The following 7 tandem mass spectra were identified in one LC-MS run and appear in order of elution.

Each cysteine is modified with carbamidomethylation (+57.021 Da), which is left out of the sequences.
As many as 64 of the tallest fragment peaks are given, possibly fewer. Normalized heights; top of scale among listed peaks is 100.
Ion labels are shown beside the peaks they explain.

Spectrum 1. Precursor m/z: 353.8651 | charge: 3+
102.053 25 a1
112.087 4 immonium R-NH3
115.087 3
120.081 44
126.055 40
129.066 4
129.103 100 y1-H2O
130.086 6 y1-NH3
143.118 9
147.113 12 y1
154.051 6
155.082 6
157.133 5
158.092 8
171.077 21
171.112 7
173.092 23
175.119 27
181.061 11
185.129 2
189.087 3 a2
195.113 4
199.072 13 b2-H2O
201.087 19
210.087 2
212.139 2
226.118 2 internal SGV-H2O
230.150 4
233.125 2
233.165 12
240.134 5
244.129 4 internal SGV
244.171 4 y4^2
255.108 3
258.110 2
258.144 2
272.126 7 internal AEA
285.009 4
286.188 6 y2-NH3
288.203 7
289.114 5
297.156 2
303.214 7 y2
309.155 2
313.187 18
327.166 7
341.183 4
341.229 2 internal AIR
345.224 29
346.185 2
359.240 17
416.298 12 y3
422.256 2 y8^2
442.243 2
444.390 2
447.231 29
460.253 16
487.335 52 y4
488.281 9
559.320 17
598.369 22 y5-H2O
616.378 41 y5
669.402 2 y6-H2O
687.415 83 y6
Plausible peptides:
1. ESGVAEAIRK (prob. 0.99)
Modifications: none
Monoisotopic mass: 1058.5720 Da
Mass error: +1.4 ppm
Protein match: Cof-like hydrolase (FUT82_11570, A0A0B7GVP6)
Position in protein: 262-271
Order not fixed by the main ion series: E1-S2, G3-V4

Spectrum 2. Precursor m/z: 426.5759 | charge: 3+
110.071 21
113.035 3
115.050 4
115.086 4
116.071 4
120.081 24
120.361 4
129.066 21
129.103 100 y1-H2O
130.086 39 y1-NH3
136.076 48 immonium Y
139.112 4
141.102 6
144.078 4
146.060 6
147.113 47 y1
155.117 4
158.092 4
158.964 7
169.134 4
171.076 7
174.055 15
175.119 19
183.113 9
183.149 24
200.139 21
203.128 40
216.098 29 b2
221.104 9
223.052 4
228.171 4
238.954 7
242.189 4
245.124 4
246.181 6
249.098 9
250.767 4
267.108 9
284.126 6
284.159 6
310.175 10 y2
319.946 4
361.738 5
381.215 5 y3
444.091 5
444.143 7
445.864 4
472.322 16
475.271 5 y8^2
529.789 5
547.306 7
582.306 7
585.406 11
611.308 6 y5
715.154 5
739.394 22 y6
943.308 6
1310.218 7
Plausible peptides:
1. TNLPLKETAYK (prob. 0.99)
Modifications: none
Monoisotopic mass: 1276.7027 Da
Mass error: +2.5 ppm
Protein match: Selenium-dependent molybdenum hydroxylase 1 (xdh, A0A0B7GUE1)
Position in protein: 838-848
Order not fixed by the main ion series: T1-N2, P4-L5, E7-T8

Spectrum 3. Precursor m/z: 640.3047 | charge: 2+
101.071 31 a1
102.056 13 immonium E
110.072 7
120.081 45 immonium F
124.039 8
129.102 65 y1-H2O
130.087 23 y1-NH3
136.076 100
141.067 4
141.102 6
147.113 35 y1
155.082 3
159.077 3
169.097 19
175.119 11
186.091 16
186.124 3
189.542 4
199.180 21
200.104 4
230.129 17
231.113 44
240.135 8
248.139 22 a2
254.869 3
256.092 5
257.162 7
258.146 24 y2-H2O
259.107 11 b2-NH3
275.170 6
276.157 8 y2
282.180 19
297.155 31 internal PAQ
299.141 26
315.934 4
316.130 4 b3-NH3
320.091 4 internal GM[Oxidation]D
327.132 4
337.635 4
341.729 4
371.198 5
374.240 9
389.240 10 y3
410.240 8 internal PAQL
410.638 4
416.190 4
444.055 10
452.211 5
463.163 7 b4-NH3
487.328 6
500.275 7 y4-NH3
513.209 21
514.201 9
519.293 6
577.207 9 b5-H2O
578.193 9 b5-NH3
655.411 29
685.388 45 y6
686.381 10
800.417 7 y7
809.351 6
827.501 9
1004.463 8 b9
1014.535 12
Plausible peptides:
1. QFGM[Oxidation]DPAQLEK (prob. 0.99)
Modifications: oxidation on M4
Monoisotopic mass: 1278.5914 Da
Mass error: +2.7 ppm
Protein match: Trigger factor (tig, A0AAE6M8H5)
Position in protein: 337-347
Order not fixed by the main ion series: Q1-M4, P6-Q8

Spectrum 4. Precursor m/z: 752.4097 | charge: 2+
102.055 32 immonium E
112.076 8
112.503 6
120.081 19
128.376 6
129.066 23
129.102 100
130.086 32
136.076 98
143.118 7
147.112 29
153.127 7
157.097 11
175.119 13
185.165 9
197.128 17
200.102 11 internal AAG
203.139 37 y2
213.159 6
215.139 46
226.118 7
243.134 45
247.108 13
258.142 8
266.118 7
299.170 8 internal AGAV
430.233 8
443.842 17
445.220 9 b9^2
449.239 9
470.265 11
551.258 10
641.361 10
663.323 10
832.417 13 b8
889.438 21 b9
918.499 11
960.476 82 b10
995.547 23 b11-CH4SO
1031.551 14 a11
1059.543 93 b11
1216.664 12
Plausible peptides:
1. IKEAM[Oxidation]TAAGAVIEIA (prob. 0.90)
Modifications: oxidation on M5
Monoisotopic mass: 1502.8014 Da
Mass error: +2.3 ppm
Protein match: Large ribosomal subunit protein bL12 (rplL, A0A0B7GZL7)
Position in protein: 115-129
Order not fixed by the main ion series: I1-A8, I12-E13, I14-A15

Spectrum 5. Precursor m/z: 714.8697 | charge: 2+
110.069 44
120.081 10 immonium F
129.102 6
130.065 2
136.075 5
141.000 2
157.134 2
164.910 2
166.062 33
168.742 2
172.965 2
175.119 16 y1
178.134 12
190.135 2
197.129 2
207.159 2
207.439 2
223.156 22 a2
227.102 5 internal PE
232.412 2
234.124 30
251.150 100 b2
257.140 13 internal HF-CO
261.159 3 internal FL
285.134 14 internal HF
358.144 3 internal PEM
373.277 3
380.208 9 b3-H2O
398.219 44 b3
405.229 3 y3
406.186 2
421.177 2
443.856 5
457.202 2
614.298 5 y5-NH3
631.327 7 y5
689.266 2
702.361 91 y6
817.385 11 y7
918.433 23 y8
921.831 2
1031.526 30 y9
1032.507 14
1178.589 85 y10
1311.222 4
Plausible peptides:
1. LHFLTDAPEMVR (prob. 0.99)
Modifications: none
Monoisotopic mass: 1427.7231 Da
Mass error: +1.2 ppm
Protein match: Glutamate--tRNA ligase (gltX, A0A0B7GWK5)
Position in protein: 390-401
Order not fixed by the main ion series: L1-H2, P8-E9, M10-V11

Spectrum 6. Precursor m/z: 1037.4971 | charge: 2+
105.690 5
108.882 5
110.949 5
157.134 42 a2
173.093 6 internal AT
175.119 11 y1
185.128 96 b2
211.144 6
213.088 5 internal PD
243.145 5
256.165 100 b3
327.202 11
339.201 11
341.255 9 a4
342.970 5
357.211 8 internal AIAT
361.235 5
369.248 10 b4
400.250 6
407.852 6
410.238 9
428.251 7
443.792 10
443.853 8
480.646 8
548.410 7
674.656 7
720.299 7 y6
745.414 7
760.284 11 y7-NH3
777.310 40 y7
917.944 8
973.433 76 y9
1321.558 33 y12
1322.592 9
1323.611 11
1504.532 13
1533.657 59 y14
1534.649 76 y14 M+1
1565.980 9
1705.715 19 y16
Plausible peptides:
1. AIAIATPDANYPVGPCGACR (prob. 0.90)
Modifications: only the fixed ones
Monoisotopic mass: 2072.9772 Da
Mass error: +1.2 ppm
Protein match: Cytidine deaminase (cdd, A0A0B7GU27)
Position in protein: 76-95
Order not fixed by the main ion series: A1-I2, A5-T6, P7-D8, A9-Y11, P12-V13, P15-C19

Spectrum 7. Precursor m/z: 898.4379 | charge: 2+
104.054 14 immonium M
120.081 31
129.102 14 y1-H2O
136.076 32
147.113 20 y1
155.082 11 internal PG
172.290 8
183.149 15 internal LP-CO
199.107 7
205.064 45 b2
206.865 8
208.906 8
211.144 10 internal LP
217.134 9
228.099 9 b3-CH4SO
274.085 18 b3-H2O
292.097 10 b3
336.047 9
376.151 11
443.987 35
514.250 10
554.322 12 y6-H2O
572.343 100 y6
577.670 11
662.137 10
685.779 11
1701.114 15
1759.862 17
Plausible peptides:
1. M[Oxidation]GSIESMLDMLPGLTGK (prob. 0.90)
Modifications: oxidation on M1
Monoisotopic mass: 1794.8566 Da
Mass error: +2.6 ppm
Protein match: Signal recognition particle protein (ffh, A0A0B7GUU0)
Position in protein: 342-358
Order not fixed by the main ion series: M1-G2, I4-L11, P12-G16

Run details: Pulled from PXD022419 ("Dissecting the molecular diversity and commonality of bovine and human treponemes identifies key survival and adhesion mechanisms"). Conditions of this sample: material: cell pellet. Proteolysis: trypsin. Spectrometer: Q Exactive.